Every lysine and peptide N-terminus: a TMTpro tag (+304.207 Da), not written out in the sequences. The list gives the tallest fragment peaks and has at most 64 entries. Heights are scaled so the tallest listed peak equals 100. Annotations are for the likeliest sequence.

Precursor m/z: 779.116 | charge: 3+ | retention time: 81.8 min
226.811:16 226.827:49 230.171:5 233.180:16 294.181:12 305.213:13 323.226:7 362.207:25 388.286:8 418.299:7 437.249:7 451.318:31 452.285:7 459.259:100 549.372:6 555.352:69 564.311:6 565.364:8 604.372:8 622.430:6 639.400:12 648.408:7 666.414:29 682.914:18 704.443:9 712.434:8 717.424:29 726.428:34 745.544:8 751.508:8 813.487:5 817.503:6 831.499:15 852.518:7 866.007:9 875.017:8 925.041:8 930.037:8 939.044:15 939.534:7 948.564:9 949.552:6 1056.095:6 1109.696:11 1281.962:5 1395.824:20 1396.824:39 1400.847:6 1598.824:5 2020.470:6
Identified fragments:
- y3+ +PVF, 362.207
- y4+ +P, 459.259
- b3+ +GMA, 564.311
- b5+ +LK, 1109.696
- b5++, 555.352
- b7++ +PA, 639.400
- b8++ +S, 682.914
- b9++ +S, 726.428
- b11++ +PI, 831.499
- b12++ +S, 875.017
- b13++ +Q, 939.044
- b9-H2O++, 717.424
- b12-H2O++, 866.007
- b13-H2O++, 930.037
- PPV internal, 294.181
- intact tag, 305.213
Possible identities: {"GMALKPASSPISQPPVF": "confident, 99%"}
Molecular formula: C95[13C]14H177N21[15N]4O28S; Calculated monoisotopic mass: 2334.3267 Da; Intensity explained: 50%; Bonds covered: 9 of 16; Organism: Bdellovibrio bacteriovorus; Measured neutral mass: 2334.326 Da; Specificity: one end was not made by the enzyme; Order not fixed by the main ion series: G1-A3, L4-K5, P6-A7, P10-I11, P15-F17

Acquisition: Digestion of the proteins employed trypsin. What were the spectra measured on? Orbitrap Fusion Lumos.